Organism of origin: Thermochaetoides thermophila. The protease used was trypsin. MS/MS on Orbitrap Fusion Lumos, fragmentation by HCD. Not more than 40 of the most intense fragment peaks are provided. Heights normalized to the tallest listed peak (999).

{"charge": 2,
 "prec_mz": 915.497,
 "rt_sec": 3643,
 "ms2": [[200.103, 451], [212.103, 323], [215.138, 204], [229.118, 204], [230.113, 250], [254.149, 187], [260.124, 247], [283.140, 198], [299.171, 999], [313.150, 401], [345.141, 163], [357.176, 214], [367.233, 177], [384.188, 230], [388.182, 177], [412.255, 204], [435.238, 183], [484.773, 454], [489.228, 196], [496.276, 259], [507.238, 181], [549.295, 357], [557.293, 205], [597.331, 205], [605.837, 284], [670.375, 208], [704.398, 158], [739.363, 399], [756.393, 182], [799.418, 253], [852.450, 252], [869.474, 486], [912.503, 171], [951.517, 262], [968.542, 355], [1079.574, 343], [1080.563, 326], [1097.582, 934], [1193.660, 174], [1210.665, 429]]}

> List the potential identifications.
- QAVITNELVEIITGATAS (very strong, 99%)

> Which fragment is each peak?
507.238 (y6); 200.103 (b2); 299.171 (b3); 412.255 (b4); 756.393 (b7); 869.474 (b8); 968.542 (b9); 1097.582 (b10); 1210.665 (b11); 260.124 (y3-H2O); 388.182 (y5-H2O); 489.228 (y6-H2O); 496.276 (b5-NH3); 739.363 (b7-NH3); 852.450 (b8-NH3); 951.517 (b9-NH3); 1079.574 (b10-H2O); 1080.563 (b10-NH3); 212.103 (int(TGA-H2O)); 215.138 (int(IT)); 229.118 (int(VE)); 230.113 (int(TGA)); 345.141 (int(TNE)); 357.176 (int(NEL))

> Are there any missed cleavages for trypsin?
None present.

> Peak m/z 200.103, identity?
m/z 200.103 represents b2, namely the first 2 residues (QA), charge 1+.